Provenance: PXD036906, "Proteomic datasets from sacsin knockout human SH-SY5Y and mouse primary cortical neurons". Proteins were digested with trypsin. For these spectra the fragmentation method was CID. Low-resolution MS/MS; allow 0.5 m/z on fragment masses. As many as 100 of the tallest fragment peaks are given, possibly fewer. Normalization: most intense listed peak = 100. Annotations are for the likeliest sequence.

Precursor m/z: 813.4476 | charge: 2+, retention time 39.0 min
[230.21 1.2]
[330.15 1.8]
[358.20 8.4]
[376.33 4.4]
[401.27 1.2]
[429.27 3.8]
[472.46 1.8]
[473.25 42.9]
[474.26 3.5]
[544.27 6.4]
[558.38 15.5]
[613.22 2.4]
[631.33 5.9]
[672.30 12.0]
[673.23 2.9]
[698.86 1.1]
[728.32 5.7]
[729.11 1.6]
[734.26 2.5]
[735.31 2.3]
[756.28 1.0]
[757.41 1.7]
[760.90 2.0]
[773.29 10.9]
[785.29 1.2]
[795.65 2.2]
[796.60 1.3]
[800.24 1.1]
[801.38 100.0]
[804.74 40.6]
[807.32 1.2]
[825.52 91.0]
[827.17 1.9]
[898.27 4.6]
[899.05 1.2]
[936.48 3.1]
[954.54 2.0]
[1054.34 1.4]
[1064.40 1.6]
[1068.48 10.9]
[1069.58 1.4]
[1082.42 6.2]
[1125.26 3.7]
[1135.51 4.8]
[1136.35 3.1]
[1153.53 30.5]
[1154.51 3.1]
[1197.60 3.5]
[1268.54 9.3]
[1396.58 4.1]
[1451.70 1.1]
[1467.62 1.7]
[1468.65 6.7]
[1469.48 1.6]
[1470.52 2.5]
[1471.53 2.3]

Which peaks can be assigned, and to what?
y1 376.33, y2 473.25, y3 544.27, y4 631.33, y5 728.32, y6 825.52, y8 1068.48, y9 1197.60, y10 1268.54, b1 358.20, b2 429.27, b3 558.38, b4 672.30, b5 801.38, b6 898.27, b8 1082.42, b9 1153.53, y7-H2O 936.48, b9-H2O 1135.51, a1 330.15, a2 401.27, a5 773.29, prec-H2O(2+) 804.74, y2+i 474.26, b4+i 673.23, y8+i 1069.58, b9-H2O+i 1136.35, b9+i 1154.51

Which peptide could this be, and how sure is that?
(+229.16)-QAENEPPSAPK(+229.16) (confidence 99%)

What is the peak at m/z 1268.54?
Ion y10 is the peak at m/z 1268.54: the last 10 residues (AENEPPSAPK), charge 1+.

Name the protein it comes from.
Secretogranin-2 (Scg2, Q03517), residues 122 to 132.

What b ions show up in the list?
b1, b2, b3, b4, b5, b6, b8 and b9.

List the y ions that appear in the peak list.
y1, y2, y3, y4, y5, y6, y8, y9 and y10.